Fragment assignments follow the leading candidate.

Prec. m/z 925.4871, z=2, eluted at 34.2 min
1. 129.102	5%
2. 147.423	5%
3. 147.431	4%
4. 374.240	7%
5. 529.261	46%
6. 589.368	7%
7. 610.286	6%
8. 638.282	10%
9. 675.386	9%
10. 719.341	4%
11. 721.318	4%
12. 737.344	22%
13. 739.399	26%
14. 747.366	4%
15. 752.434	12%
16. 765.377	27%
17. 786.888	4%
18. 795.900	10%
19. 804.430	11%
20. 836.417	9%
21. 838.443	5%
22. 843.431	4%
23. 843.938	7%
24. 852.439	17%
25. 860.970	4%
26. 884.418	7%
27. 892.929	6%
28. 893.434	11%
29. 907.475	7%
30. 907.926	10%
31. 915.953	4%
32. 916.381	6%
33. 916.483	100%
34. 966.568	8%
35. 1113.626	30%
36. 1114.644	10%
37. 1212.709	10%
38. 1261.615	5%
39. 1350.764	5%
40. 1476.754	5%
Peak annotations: y3 at 374.240, y5 at 589.368, y6 at 752.434, y8 at 966.568, y9 at 1113.626, y10 at 1212.709, y11^2 at 675.386, y13^2 at 804.430, y14^2 at 860.970, b5 at 638.282, b6 at 737.344, b7 at 884.418, b10 at 1261.615, b12 at 1476.754, b13^2 at 795.900, b14^2 at 852.439, y1-H2O at 129.102, b6-H2O at 719.341, b13-H2O^2 at 786.888, b14-H2O^2 at 843.431, b14-NH3^2 at 843.938, a5 at 610.286, precursor-H2O^2 at 916.483
Ranked matches:
1) EIEEHVFTLYSKNIK - 99%
Error: -1.4 ppm
Cleavages seen: 11 of 14
Measured neutral mass: 1848.960 Da

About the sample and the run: Sample conditions: run type: standard. Peptide fragmentation: HCD. The sample consists of synthetic peptides.